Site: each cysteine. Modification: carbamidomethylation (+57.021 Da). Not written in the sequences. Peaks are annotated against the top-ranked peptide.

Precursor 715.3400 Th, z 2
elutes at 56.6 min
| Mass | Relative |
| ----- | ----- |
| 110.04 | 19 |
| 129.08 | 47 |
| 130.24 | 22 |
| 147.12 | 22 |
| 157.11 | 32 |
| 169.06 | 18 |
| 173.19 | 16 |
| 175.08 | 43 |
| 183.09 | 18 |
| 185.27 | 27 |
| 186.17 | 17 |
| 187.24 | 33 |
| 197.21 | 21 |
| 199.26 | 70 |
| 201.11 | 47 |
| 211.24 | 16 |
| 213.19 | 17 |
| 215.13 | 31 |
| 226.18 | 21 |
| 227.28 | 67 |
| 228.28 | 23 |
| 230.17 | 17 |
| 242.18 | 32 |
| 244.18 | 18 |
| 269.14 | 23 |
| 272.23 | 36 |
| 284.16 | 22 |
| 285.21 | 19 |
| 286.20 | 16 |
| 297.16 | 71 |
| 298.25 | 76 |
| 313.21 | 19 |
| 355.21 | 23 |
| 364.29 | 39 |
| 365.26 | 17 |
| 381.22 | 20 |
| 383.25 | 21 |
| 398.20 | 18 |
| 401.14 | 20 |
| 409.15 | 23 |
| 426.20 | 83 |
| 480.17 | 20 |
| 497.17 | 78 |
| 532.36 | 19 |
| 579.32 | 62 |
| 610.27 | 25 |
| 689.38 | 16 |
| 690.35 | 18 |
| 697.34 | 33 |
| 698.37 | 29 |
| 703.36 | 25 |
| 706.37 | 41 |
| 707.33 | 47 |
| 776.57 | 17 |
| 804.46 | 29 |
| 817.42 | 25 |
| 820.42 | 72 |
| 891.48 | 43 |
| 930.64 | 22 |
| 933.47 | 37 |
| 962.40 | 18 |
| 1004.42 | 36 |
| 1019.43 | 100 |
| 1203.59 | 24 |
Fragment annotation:
  129.08 y1-H2O
  147.12 y1
  226.18 b2
  269.14 a3
  297.16 b3
  364.29 y3
  398.20 a4
  409.15 b4-NH3
  426.20 b4
  480.17 b5-NH3
  497.17 b5
  579.32 y5
  610.27 b6
  690.35 y6-NH3
  706.37 precursor-H2O 2+
  707.33 y6
  820.42 y7
  933.47 y8
  1004.42 y9
Top hit: (-17.03)-QNAEALLQSQGCK (almost certain)
PTMs: cyclisation to pyroglutamate on the N-terminus | Molecular formula: C58H96N18O22S | Precursor mass error: -0.9 ppm | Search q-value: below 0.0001 | Stretches of unproven order: Q1-N2, S9-Q10, G11-C12

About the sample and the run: The origin of the sample is Salmonella phage SPN3US. Proteolytic enzyme: trypsin. The mass spectrometer used for acquisition was Orbitrap Fusion Lumos. Fragment masses are of low resolution, good to about 0.5 m/z.